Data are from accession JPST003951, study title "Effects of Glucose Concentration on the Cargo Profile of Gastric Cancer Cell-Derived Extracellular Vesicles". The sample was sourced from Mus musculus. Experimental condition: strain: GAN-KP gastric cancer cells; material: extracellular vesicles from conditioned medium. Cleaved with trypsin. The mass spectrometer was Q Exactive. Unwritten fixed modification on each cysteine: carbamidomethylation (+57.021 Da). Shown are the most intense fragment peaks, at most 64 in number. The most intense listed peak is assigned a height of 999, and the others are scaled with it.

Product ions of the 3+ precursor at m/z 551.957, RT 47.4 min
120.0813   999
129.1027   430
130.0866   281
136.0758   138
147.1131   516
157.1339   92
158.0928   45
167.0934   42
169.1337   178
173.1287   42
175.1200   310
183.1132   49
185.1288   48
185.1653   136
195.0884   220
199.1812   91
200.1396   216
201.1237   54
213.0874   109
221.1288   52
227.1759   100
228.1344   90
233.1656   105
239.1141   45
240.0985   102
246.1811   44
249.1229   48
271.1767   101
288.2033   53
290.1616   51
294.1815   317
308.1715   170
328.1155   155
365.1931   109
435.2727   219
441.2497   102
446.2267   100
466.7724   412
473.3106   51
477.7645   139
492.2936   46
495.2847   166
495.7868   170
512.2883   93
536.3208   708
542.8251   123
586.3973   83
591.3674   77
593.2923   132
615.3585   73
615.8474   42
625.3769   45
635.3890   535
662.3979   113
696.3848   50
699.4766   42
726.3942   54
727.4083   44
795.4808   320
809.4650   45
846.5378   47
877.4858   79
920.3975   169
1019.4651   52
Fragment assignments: y1 +R = 175.1200; y2 +I = 288.2033; y3 +F = 435.2727; y4 +T = 536.3208; y5 +V = 635.3890; y12++ = 726.3942; b4 = 446.2267; b5 +F = 593.2923; b8 +PDD = 920.3975; b9 +V = 1019.4651; y1-NH3 = 158.0928; y2-NH3 = 271.1767; int PDD = 328.1155; immonium F = 120.0813
Likeliest peptide: TTKDFPDDVVTFIR, 99%
Molecular formula: C75H116N18O24 | Monoisotopic mass: 1652.8410 Da | Bonds covered: 9 of 13 | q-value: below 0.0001 | Source protein: Semaphorin-3C (Sema3c, Q62181) | Neutral mass: 1652.849 Da | Order not shown by the fragments: K3-D4, P6-D8